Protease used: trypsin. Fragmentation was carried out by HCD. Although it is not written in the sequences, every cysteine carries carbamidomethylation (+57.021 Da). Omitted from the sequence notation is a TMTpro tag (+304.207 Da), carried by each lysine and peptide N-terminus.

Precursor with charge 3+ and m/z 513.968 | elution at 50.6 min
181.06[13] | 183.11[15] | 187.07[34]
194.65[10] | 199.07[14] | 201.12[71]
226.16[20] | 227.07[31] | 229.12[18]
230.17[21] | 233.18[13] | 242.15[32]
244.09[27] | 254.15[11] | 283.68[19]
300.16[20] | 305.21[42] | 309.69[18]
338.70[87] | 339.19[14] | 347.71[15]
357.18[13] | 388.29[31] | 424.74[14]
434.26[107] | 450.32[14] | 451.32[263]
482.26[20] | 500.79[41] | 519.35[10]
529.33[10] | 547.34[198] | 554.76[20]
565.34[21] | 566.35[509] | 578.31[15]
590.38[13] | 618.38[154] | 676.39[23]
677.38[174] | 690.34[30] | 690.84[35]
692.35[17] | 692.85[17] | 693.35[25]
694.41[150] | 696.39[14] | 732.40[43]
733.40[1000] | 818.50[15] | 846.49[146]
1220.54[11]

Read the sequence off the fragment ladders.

Precursor neutral mass is 1538.882 Da (m/z 513.968, charge state 3+).

The y series is read from the C-terminus and starts from water plus a proton (19.018):
y1 451.32: +432.30 = K(+304.21)
y2 566.35: +115.03 = D
y3 694.41: +128.06 = Q
MH+ exceeds the last y ion by 845.48, corresponding to a gap, not read here

b series, reading in from the N-terminus, initial value a proton (1.007):
b1 434.26: +433.25 = E with the terminal +304.21
b2 547.34: +113.08 = L/I
b3 618.38: +71.04 = A
b4 733.40: +115.02 = D
b5 846.49: +113.09 = L/I
Beyond the last b ion, up to the whole peptide (MH+, less water): 675.39 = a gap, not read here

Result: ELADLQDK, 1538.880 Da (calculated). These steps cannot tell L from I.

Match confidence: 0.99
Peak assignments:
| m/z | ion |
|---|---|
| 187.07 | int. AD |
| 201.12 | int. DL-CO |
| 226.16 | y1(2+) |
| 229.12 | int. DL |
| 242.15 | int. LQ |
| 244.09 | int. QD |
| 283.68 | y2(2+) |
| 300.16 | int. LAD |
| 305.21 | intact tag |
| 338.70 | y3-H2O(2+) |
| 339.19 | y3-NH3(2+) |
| 347.71 | y3(2+) |
| 357.18 | int. DLQ |
| 434.26 | b1 |
| 451.32 | y1 |
| 519.35 | a2 |
| 529.33 | b2-H2O |
| 547.34 | b2 |
| 566.35 | y2 |
| 590.38 | a3 |
| 618.38 | b3 |
| 676.39 | y3-H2O |
| 677.38 | y3-NH3 |
| 694.41 | y3 |
| 733.40 | b4 |
| 818.50 | a5 |
| 846.49 | b5 |